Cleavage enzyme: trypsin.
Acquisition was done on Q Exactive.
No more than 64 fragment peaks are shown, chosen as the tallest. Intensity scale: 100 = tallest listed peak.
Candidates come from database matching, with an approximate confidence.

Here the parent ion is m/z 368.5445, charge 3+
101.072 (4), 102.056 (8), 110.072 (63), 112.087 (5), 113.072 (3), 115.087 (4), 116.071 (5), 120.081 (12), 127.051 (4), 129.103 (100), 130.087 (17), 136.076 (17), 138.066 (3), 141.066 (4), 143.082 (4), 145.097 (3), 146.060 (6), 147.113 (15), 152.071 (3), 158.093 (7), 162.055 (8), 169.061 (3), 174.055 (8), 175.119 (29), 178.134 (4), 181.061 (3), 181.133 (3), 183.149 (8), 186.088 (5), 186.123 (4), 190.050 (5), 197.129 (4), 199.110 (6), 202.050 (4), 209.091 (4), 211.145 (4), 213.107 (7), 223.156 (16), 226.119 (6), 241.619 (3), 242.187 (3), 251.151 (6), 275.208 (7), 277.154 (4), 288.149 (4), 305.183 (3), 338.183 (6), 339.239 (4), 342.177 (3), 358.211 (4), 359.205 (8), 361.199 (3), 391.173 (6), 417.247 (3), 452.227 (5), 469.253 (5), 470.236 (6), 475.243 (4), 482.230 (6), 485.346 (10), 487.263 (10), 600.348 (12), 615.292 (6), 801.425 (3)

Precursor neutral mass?
Neutral mass: 1102.612 Da; formula: (m/z − 1.00728) × 3.

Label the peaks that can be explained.
147.113 [y1], 275.208 [y2], 288.149 [b2], 213.107 [b3++], 482.230 [b4], 241.619 [b4++], 129.103 [y1-H2O], 130.087 [y1-NH3], 110.072 [Imm-H], 112.087 [Imm-R-NH3], 120.081 [Imm-F]

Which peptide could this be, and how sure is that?
RMHGVTFKK (99%)

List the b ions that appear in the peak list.
b2, b3 and b4.

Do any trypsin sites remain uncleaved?
2, located after R1 and K8.

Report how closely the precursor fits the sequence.
Theory gives m/z 368.5429; the error is then +4.3 ppm.